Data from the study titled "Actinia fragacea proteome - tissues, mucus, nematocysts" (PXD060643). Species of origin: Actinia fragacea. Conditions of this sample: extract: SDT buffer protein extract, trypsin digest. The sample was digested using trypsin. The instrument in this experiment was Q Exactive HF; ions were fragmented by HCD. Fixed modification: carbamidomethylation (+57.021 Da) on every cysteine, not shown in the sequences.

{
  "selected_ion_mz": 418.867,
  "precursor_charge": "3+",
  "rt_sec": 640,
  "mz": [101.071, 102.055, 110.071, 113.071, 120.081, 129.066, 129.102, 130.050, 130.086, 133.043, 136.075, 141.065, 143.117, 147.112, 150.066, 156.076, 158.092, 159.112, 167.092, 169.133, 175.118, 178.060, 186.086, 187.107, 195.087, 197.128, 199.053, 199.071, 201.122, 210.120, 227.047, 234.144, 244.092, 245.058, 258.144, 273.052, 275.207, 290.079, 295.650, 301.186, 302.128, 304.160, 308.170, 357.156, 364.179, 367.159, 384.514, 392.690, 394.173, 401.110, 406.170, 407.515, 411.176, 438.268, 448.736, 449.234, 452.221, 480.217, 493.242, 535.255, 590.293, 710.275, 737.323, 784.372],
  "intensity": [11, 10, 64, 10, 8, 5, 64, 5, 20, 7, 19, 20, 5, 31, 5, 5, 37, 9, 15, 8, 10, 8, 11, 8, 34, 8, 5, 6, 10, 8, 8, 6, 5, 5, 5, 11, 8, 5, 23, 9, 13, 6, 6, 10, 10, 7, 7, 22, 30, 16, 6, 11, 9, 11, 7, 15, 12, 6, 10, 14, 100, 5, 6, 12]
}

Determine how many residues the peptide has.
Residues: 12.

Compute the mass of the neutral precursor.
A neutral mass of 1253.579 Da follows from (m/z − 1.00728) × 3.

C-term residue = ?
K, lysine.

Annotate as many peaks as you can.
147.112 [y1], 234.144 [y2], 394.173 [y3], 493.242 [y4], 590.293 [y5], 295.650 [y5²⁺], 364.179 [y6²⁺], 784.372 [y7], 392.690 [y7²⁺], 449.234 [y8²⁺], 535.255 [y10²⁺], 186.086 [b2], 129.102 [y1-H2O], 130.086 [y1-NH3], 158.092 [a2], 101.071 [int(AG-CO)], 129.066 [int(AG)], 167.092 [int(GH-CO)], 169.133 [int(PV-CO)], 195.087 [int(GH)], 197.128 [int(PV)], 244.092 [int(AGD)], 308.170 [int(IGH)], 357.156 [int(PVC)], 110.071 [H immonium], 133.043 [C(cam) immonium]

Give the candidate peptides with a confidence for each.
1) NAGDIGHPVCSK	99%

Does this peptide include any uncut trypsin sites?
Count: 0.

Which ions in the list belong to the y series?
y1, y2, y3, y4, y5, y6, y7, y8 and y10.

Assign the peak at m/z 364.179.
The peak at m/z 364.179 belongs to y6²⁺, i.e. the last 6 residues (HPVCSK), charge 2+.

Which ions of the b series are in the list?
b2.